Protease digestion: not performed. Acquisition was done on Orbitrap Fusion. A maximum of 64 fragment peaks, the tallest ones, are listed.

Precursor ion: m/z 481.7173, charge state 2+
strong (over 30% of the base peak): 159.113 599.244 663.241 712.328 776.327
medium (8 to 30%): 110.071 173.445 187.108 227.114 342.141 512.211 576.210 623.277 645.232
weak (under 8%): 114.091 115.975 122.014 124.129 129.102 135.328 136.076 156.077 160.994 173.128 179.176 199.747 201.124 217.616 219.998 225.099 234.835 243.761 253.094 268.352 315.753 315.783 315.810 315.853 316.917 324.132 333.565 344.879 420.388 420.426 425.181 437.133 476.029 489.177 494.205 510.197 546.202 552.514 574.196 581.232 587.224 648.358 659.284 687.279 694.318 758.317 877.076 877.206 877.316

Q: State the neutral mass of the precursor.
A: The neutral mass is 961.420 Da, from (m/z − 1.00728) × 2.

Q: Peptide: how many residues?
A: Length: 9 residues.

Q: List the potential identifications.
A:
* SVISSM(ox)DHA (very high, 99%)

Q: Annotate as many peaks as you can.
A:
| m/z | ion |
|---|---|
| 110.071 | H immonium |
| 159.113 | a2 |
| 173.128 | internal IS-CO |
| 187.108 | b2 |
| 201.124 | internal IS |
| 225.099 | internal DH-CO |
| 227.114 | y2 |
| 253.094 | internal DH |
| 324.132 | y3-H2O |
| 342.141 | y3 |
| 425.181 | y4-CH4SO |
| 437.133 | internal SSM(ox)D |
| 489.177 | y4 |
| 512.211 | y5-CH4SO |
| 576.210 | y5 |
| 599.244 | y6-CH4SO |
| 645.232 | y6-H2O |
| 663.241 | y6 |
| 712.328 | y7-CH4SO |
| 758.317 | y7-H2O |
| 776.327 | y7 |

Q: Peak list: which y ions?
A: y2, y3, y4, y5, y6 and y7.

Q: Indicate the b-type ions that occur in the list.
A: b2.